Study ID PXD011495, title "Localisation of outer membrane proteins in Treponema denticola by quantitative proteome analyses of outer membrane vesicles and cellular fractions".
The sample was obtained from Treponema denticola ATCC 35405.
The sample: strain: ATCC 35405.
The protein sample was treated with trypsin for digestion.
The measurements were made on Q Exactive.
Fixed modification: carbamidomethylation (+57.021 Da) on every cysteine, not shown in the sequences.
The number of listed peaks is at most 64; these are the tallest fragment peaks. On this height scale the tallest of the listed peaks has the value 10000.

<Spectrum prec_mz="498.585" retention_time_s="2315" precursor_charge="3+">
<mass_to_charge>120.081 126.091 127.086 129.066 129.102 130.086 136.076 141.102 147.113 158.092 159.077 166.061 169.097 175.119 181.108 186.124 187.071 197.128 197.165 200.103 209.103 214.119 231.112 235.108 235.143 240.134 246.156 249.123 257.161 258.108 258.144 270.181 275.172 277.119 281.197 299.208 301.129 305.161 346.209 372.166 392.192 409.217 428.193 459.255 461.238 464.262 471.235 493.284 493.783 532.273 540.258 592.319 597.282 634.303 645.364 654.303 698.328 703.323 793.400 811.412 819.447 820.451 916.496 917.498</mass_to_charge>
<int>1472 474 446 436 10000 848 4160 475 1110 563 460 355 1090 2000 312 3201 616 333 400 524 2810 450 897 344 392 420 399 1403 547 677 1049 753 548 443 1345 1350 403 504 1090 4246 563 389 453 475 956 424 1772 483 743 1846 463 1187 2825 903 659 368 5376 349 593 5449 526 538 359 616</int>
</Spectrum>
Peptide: AHYVYSQIADAQK
Probability: 99%
Calculated mass: 1492.7310 Da; Bond coverage: 10 of 12; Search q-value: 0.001; Source protein: TPR domain protein (TDE_1127, Q73NM5); Location: 341-353; Stretches of unproven order: A1-H2, S6-Q7
Peak assignments: y1 at 147.113; y2 at 275.172; y3 at 346.209; y4 at 461.238; y5 at 532.273; y6 at 645.364; b2 at 209.103; b3 at 372.166; b4 at 471.235; b5 at 634.303; y1-H2O at 129.102; y1-NH3 at 130.086; y2-H2O at 257.161; y2-NH3 at 258.144; b6-H2O at 703.323; a2 at 181.108; int ADA at 258.108; Imm-Y at 136.076